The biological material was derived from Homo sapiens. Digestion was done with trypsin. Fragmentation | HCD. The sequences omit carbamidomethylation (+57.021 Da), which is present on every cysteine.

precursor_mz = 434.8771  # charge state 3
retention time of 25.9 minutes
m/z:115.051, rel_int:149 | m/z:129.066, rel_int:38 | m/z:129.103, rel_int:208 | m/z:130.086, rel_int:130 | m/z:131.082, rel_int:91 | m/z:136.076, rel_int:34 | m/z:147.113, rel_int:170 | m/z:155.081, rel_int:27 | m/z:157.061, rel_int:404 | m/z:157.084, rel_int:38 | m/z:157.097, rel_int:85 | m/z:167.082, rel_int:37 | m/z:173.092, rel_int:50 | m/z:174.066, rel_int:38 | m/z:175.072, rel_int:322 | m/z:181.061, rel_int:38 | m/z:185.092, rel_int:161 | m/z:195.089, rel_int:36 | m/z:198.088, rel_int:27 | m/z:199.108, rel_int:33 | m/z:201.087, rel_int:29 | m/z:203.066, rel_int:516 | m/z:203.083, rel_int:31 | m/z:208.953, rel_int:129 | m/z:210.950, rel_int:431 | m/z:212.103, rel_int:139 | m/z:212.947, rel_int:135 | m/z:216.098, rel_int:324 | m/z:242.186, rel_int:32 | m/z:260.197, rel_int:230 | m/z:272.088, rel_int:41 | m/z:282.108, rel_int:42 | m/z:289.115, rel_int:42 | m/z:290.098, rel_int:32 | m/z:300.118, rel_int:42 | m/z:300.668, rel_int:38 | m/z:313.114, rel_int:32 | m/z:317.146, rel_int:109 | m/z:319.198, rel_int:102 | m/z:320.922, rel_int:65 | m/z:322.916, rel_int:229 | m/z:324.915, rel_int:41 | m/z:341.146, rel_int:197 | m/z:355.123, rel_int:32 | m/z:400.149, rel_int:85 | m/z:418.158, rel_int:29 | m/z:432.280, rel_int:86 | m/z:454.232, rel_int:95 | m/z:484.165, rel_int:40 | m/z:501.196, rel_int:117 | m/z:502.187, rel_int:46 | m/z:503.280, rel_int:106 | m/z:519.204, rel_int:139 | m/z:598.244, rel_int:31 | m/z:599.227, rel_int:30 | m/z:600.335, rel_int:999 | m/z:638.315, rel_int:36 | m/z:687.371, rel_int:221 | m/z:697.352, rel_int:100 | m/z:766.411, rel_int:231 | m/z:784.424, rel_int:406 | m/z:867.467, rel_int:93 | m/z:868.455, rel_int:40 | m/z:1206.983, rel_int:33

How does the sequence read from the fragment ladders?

The 3+ precursor at m/z 434.8771 corresponds to a neutral mass of 1301.609 Da.

Reading from the C-terminal end, the y series starts at water plus a proton (19.018):
y1 147.113: +128.095 = K
y2 260.197: +113.084 = L/I
y4 503.280: +243.083 = possibly D + Q, or E + N, or G + W (order not shown)
y5 600.335: +97.055 = P
y6 687.371: +87.036 = S
y7 784.424: +97.053 = P
Final y -> MH+: 518.19 = a gap of unknown composition

b ions: N-terminus first, starting mass one proton (1.007):
b2 203.066: +202.059 = possibly A + M, or D + S (order not shown)
b3 290.098: +87.032 = S
b4 418.158: +128.060 = Q
b5 519.204: +101.046 = T

These steps get as far as [202.059]SQTPSP[243.083]LK, leaving the gaps open. Any L could be I.

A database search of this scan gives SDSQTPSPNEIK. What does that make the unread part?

SD accounts for the 202.059 gap (calc. 202.059).
NE accounts for the 243.083 gap (calc. 243.086).
Total: 1301.610 Da calculated, 1301.609 Da from the precursor.

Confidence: 99%
Assigned peaks:
129.103 → y1-H2O
130.086 → y1-NH3
147.113 → y1
157.097 → int(PS-CO)
167.082 → int(PS-H2O)
175.072 → a2
185.092 → int(PS)
198.088 → int(SQ-H2O)
199.108 → int(TP)
203.066 → b2
212.103 → int(PN)
216.098 → int(SQ)
242.186 → y2-H2O
260.197 → y2
272.088 → b3-H2O
290.098 → b3
300.668 → y5++
317.146 → int(SQT)
341.146 → int(PNE)
400.149 → b4-H2O
418.158 → b4
454.232 → int(PNEI)
501.196 → b5-H2O
503.280 → y4
519.204 → b5
598.244 → b6-H2O
599.227 → b6-NH3
600.335 → y5
638.315 → int(PSPNEI)
687.371 → y6
766.411 → y7-H2O
784.424 → y7